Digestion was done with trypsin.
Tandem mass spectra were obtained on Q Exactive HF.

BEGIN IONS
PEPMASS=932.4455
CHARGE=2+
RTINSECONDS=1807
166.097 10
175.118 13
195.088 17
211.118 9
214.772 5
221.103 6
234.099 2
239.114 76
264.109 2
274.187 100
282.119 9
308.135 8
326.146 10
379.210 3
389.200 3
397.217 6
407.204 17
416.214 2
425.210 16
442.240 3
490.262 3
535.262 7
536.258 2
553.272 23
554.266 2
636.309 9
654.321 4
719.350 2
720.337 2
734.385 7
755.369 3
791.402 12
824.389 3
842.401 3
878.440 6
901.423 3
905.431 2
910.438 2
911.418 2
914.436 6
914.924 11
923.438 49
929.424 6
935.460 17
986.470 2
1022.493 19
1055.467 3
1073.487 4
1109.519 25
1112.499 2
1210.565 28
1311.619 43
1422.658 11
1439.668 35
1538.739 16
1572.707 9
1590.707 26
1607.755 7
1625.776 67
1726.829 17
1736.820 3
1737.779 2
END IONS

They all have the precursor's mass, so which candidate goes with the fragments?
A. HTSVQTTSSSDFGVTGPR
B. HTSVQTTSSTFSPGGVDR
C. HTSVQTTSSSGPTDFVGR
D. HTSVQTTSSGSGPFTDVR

Select D (HTSVQTTSSGSGPFTDVR).

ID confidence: confident
Fragment assignments: y1 (175.118), a2 (211.118), b2-H2O (221.103), b2 (239.114), y2 (274.187), b3-H2O (308.135), b3 (326.146), a4 (397.217), b4-H2O (407.204), internal-TSVQ (416.214), b4 (425.210), y4 (490.262), b5-H2O (535.262), b5 (553.272), b6-H2O (636.309), b6 (654.321), y14++ (720.337), y6 (734.385), b7 (755.369), y7 (791.402), b8-H2O (824.389), b8 (842.401), y8 (878.440), b9-H2O (911.418), precursor-H2O++ (923.438), b9 (929.424), y9 (935.460), b10 (986.470), y10 (1022.493), b11-H2O (1055.467), b11 (1073.487), y11 (1109.519), b12-H2O (1112.499), y12 (1210.565), y13 (1311.619), y14-NH3 (1422.658), y14 (1439.668), y15 (1538.739), b16-H2O (1572.707), b16 (1590.707), y16-H2O (1607.755), y16 (1625.776), y17 (1726.829)